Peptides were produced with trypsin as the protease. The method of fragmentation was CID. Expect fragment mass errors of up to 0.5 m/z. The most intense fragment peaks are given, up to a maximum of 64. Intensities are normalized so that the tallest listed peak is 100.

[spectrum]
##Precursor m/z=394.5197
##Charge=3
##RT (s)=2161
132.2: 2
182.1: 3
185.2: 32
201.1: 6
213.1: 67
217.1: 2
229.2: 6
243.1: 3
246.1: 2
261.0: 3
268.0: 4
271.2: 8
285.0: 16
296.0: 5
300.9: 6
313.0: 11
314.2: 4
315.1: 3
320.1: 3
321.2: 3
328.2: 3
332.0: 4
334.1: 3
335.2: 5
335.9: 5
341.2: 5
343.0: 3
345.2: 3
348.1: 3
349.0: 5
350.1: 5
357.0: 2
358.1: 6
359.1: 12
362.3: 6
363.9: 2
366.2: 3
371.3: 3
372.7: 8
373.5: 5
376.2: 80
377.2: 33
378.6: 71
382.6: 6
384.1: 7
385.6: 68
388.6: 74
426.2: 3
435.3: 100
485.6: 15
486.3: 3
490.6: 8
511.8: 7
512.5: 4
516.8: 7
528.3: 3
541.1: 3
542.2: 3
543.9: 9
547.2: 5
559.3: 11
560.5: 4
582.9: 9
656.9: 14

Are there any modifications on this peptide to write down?
Yes, record methylthio (MMTS) blocking on C1.

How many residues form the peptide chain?
Number of residues: 10.

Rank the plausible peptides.
C[Methylthio]YVGISTQHK
Certainty: highly likely

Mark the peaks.
y8++ (435.3), b2 (313.0), a2 (285.0), b7++ or y7++ (385.6), prec-H2O+++ (388.6)